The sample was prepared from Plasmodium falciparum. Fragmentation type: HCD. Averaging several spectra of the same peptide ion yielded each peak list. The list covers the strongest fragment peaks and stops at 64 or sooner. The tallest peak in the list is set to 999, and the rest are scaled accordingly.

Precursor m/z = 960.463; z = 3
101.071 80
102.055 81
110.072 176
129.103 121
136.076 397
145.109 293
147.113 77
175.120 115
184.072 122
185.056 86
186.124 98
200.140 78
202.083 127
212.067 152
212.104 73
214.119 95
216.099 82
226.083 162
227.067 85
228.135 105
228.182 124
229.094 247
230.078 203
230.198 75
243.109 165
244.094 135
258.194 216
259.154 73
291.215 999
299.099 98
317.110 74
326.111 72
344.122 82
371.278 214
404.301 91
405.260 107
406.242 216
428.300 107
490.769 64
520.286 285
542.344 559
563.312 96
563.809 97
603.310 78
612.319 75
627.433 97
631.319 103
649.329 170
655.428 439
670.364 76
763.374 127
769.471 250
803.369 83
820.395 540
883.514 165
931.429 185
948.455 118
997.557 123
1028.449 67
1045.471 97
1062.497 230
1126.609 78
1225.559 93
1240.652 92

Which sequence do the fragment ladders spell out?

Precursor (3+) at m/z 960.463: neutral mass 2878.367 Da.

y fragments, read from the C-terminus, starting with one water and one proton (19.018):
y1 291.215: +272.197 = K(+144.10)
y2 406.242: +115.027 = D
y3 520.286: +114.044 = N
y4 649.329: +129.043 = E
y5 763.374: +114.045 = N
y6 820.395: +57.021 = G
y7 948.455: +128.060 = Q
y8 1062.497: +114.042 = N
y9 1225.559: +163.062 = Y
Whole peptide (MH+) minus the last y ion: 1653.82 = an unassigned stretch

b ladder, read from the N-terminal end, beginning with a proton (1.007):
b1 258.194: +257.187 = L/I with the terminal +144.10
b2 371.278: +113.084 = L/I
b3 428.300: +57.022 = G
b4 542.344: +114.044 = N
b5 655.428: +113.084 = L/I
b6 769.471: +114.043 = N
b7 883.514: +114.043 = N
b8 997.557: +114.043 = N

From b 997.557, y 1225.559 and the neutral mass: 657.27 = an unassigned stretch

That gives (+144.10)-LLGNLNNN<657.27>YNQGNENDK(+144.10); these steps do not settle the rest. L is written for L/I.

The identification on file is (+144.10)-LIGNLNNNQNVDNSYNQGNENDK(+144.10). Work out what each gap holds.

657.27: QNVDNS, 657.272 by calculation
Peptide mass: 2878.369 Da (calculated).

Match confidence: 0.99
Peak labels: 101.071 -> imm. Q, 102.055 -> imm. E, 136.076 -> imm. Y, 145.109 -> cleaved tag, 184.072 -> internal NS-H2O, 186.124 -> internal NV-CO, 200.140 -> internal NL-CO, 202.083 -> internal NS, 214.119 -> internal NV, 216.099 -> internal NE-CO, 226.083 -> internal NE-H2O, 228.135 -> internal NL, 229.094 -> internal NN, 230.078 -> internal DN, 230.198 -> a1, 243.109 -> internal NQ, 244.094 -> internal NE, 258.194 -> b1, 291.215 -> y1, 299.099 -> internal DNS-H2O, 317.110 -> internal DNS, 371.278 -> b2, 406.242 -> y2, 428.300 -> b3, 520.286 -> y3, 542.344 -> b4, 627.433 -> a5, 631.319 -> y4-H2O, 649.329 -> y4, 655.428 -> b5, 763.374 -> y5, 769.471 -> b6, 803.369 -> y6-NH3, 820.395 -> y6, 883.514 -> b7, 931.429 -> y7-NH3, 948.455 -> y7, 997.557 -> b8, 1045.471 -> y8-NH3, 1062.497 -> y8, 1225.559 -> y9